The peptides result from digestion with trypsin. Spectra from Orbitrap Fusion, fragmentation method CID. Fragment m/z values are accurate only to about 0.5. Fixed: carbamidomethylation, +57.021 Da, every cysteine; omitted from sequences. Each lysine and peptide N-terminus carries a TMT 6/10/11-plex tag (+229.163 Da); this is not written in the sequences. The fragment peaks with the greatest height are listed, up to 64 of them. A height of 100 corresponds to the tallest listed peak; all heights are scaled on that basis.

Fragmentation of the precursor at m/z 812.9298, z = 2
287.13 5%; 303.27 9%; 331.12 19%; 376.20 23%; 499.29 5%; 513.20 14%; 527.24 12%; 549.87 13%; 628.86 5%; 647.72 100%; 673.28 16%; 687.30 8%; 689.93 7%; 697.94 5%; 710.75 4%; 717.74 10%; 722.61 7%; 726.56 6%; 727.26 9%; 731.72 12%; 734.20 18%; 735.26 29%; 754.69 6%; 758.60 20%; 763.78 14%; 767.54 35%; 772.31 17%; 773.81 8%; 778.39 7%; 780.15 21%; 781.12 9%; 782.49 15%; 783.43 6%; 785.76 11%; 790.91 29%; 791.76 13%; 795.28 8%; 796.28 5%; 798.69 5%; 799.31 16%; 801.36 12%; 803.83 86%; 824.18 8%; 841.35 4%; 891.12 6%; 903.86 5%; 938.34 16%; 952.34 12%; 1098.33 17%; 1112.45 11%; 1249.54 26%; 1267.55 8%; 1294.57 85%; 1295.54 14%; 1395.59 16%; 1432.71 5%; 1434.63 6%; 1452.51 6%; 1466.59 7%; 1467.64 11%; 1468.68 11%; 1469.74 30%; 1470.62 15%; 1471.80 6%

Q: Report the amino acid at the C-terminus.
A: The residue is lysine (K).

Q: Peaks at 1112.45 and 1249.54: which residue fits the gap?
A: The gap amounts to 137.09; the matching residue is histidine (H) at residue mass 137.06.

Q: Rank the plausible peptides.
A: TPVCHQCHK (prob. 0.99)

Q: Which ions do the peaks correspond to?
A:
m/z 303.27: a_1
m/z 331.12: b_1
m/z 376.20: y_1
m/z 499.29: a_3
m/z 513.20: y_2
m/z 527.24: b_3
m/z 549.87: y_6++
m/z 647.72: y_8++
m/z 673.28: y_3
m/z 687.30: b_4
m/z 801.36: y_4
m/z 803.83: prec-H2O++
m/z 938.34: y_5
m/z 952.34: b_6
m/z 1098.33: y_6
m/z 1112.45: b_7
m/z 1249.54: b_8
m/z 1294.57: y_8
m/z 1295.54: y_8 isotope

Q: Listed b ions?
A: b1, b3, b4, b6, b7 and b8.